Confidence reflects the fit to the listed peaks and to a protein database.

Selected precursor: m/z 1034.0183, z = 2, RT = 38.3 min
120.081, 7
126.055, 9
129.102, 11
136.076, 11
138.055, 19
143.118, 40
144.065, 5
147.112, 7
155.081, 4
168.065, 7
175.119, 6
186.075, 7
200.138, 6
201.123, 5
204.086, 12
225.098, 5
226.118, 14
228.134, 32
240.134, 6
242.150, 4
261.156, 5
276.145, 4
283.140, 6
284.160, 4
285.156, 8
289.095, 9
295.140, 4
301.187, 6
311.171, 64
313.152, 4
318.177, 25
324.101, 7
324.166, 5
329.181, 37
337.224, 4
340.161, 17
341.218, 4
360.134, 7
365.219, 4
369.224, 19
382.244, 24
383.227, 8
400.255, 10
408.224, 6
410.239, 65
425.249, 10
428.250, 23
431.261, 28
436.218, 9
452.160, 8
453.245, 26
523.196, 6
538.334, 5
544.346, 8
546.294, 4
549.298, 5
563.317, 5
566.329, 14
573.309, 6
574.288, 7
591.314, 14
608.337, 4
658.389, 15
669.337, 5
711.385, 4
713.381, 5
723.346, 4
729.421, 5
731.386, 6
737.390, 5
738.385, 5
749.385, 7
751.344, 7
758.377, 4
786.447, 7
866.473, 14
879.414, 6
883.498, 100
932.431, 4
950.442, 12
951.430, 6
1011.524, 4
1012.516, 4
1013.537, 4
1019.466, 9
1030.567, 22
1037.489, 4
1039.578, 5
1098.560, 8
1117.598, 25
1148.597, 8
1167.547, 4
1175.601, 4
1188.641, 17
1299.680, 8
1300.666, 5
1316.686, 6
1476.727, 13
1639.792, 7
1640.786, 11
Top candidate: [Carbamidomethyl]-LGTVYC[Carbamidomethyl]QASFPGANIIGNK [0.70] / none of these [0.30]
Peaks accounted for:
| m/z | ion |
|---|---|
| 883.498 | y9 |
| 410.239 | b4-H2O |
| 311.171 | b3-H2O |
| 143.118 | a1 |
| 329.181 | b3 |
| 228.134 | b2 |
| 431.261 | y4 |
| 453.245 | int(PGANI) |
| 1117.598 | y11 |
| 318.177 | y3 |
| 428.250 | b4 |
| 1030.567 | y10 |
| 1188.641 | y12 |
| 340.161 | int(PGAN) |
| 658.389 | y6 |
| 591.314 | b5 |
| 566.329 | int(PGANII) |
| 226.118 | int(PGA) |
| 866.473 | y9-NH3 |
| 1476.727 | y14 |
| 950.442 | b8 |
| 136.076 | imm. Y |
| 1640.786 | y15 isotope |
| 129.102 | y1-H2O |
| 400.255 | a4 |
| 289.095 | int(C[Carbamidomethyl]Q) |
| 1019.466 | b9-H2O |
| 285.156 | int(IGN) |
| 544.346 | y5 |
| 452.160 | int(YC[Carbamidomethyl]Q) |
| 1299.680 | y13-NH3 |
| 120.081 | imm. F |
| 786.447 | y8 |
| 1639.792 | y15 |
| 324.101 | int(YC[Carbamidomethyl]) |
| 360.134 | int(C[Carbamidomethyl]QA) |
| 751.344 | b6 |
| 147.112 | y1 |
| 1316.686 | y13 |
| 200.138 | a2 |
| 523.196 | int(YC[Carbamidomethyl]QA) |
| 573.309 | b5-H2O |
| 301.187 | a3 |
| 261.156 | y2 |
| 563.317 | a5 |
| 729.421 | y7 |
| 201.123 | int(TV) |
| 932.431 | b8-H2O |
| 723.346 | a6 |
| 1013.537 | y10-NH3 |
| 341.218 | int(NII) |
| 155.081 | int(PG) |

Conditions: This one is from Homo sapiens. Digestion: trypsin. Spectra were recorded on LTQ Orbitrap Elite using HCD fragmentation.